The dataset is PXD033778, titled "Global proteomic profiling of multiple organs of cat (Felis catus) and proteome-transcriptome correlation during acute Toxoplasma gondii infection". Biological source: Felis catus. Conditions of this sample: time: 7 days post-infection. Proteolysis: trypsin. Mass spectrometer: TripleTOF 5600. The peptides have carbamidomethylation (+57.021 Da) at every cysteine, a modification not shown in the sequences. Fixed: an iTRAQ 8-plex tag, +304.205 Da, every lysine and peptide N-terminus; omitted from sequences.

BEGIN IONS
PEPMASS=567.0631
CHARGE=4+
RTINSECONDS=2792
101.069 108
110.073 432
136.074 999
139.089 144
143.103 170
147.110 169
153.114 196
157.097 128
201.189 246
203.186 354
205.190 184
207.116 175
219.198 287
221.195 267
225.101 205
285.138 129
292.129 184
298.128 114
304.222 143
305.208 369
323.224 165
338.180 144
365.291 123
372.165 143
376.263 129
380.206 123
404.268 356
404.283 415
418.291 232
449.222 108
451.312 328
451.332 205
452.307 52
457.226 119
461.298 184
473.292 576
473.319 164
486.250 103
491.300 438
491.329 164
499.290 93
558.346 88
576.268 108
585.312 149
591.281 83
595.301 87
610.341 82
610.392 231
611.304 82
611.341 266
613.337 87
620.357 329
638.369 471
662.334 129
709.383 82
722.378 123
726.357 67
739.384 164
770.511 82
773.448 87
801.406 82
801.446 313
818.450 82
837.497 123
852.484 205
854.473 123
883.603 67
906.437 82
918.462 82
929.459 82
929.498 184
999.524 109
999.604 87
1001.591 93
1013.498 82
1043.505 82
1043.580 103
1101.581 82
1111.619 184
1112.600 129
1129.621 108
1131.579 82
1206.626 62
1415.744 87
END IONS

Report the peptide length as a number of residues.
The peptide has 13 residues.

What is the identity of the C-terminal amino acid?
K, lysine.

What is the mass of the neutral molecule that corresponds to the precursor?
Result 2264.223 Da; calc: (m/z − 1.00728) × 4.

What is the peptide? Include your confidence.
1. VSFYQLSHFLQCK, probability 0.99

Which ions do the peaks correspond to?
451.312 y1, 611.341 y2, 852.484 y4, 404.283 b1, 491.300 b2, 638.369 b3, 801.446 b4, 929.498 b5, 1129.621 b7, 722.378 y3-NH3, 1206.626 y7-NH3, 473.292 b2-H2O, 620.357 b3-H2O, 1111.619 b7-H2O, 1112.600 b7-NH3, 610.392 a3, 773.448 a4, 338.180 internal-LSH, 372.165 internal-SHF, 101.069 immonium Q, 110.073 immonium H, 136.074 immonium Y, 305.208 tag ion

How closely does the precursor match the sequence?
Theory gives m/z 567.0632; the error is then -0.2 ppm.